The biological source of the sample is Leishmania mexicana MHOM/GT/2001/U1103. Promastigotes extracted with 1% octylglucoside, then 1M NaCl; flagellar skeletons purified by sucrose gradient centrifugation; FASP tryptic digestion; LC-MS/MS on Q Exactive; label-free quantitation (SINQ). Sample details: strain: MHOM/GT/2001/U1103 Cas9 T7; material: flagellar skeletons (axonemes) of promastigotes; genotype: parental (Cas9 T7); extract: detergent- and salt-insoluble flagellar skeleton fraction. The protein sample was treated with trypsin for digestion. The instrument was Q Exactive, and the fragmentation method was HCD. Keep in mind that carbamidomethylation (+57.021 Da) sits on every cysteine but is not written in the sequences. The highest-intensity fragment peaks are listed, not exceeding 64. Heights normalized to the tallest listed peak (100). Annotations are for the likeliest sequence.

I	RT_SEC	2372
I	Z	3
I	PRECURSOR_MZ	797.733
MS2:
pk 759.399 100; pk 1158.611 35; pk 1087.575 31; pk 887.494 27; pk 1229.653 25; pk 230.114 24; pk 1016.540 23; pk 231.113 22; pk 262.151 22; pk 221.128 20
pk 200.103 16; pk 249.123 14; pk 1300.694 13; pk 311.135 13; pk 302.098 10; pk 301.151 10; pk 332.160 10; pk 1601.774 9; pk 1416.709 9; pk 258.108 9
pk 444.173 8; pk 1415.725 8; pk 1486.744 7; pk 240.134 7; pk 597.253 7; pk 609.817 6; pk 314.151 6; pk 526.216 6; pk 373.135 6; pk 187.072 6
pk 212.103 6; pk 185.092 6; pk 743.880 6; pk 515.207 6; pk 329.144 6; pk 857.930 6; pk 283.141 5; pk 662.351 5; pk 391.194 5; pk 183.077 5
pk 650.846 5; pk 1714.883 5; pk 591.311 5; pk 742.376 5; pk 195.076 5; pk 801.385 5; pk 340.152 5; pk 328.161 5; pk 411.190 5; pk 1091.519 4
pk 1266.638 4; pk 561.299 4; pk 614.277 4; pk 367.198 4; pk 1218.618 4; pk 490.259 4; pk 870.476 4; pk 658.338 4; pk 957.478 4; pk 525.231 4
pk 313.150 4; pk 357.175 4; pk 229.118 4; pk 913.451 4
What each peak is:
* 187.07 = int. DA
* 200.10 = int. QA
* 212.10 = int. TQ-H2O
* 221.13 = a2
* 229.12 = int. LD
* 230.11 = int. TQ
* 231.11 = b2-H2O
* 249.12 = b2
* 258.11 = int. ADA
* 262.15 = y2
* 283.14 = int. TQA-H2O
* 301.15 = int. TQA
* 302.10 = int. DAD
* 328.16 = int. QAQ
* 329.14 = int. ADAA
* 332.16 = b3-H2O
* 357.18 = int. QLD
* 373.14 = int. DADA
* 391.19 = y3
* 490.26 = y4
* 591.31 = y5
* 650.85 = y13++
* 662.35 = y6
* 742.38 = y7-NH3
* 743.88 = y15++
* 759.40 = y7
* 801.39 = y16++
* 857.93 = y17++
* 870.48 = y8-NH3
* 887.49 = y8
* 913.45 = y18-NH3++
* 957.48 = y19++
* 1016.54 = y9
* 1087.58 = y10
* 1158.61 = y11
* 1229.65 = y12
* 1300.69 = y13
* 1415.73 = y14
* 1486.74 = y15
* 1601.77 = y16
* 1714.88 = y17
Leading candidate: FTTQAQLDADAAAAEKPATVESR (secure, 99%)
Chemical formula: C101H163N29O38
Share of listed intensity explained: 80%
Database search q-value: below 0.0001
Source protein: Uncharacterized protein (LMXM_36_5100, E9ATU4)
Location: 717-739
Neutral mass: 2390.177 Da
Order not fixed by the main ion series: F1-T2, T3-Q4, A5-Q6, S22-R23